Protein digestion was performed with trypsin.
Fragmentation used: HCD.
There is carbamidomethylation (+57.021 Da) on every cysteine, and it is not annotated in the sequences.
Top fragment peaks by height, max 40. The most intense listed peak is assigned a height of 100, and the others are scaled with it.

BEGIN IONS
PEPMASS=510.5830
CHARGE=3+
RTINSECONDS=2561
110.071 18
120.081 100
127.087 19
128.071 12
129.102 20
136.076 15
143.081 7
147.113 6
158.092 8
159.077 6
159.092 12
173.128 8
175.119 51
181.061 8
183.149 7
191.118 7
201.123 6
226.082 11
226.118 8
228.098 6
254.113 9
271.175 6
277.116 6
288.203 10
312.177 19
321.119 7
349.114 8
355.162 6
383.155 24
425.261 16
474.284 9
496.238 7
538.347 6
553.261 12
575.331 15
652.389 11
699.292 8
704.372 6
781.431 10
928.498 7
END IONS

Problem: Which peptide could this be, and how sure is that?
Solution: ENGTEAFENLIHR
Confidence: confident
Other possibilities: none in contention

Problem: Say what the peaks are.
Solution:
ion	m/z
y1	175.119
y2	312.177
y3	425.261
y4	538.347
y5	652.389
y6	781.431
y7	928.498
y1-NH3	158.092
b2-H2O	226.082
internal GT	159.077
internal FE	277.116
immonium H	110.071
immonium F	120.081

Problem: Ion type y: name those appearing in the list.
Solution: y1, y2, y3, y4, y5, y6 and y7.

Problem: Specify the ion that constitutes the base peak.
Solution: m/z 120.081 corresponds to immonium F, i.e. the immonium ion of phenylalanine.

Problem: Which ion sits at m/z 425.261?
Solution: Peak at m/z 425.261, assigned y3: the last 3 residues (IHR), charge 1+.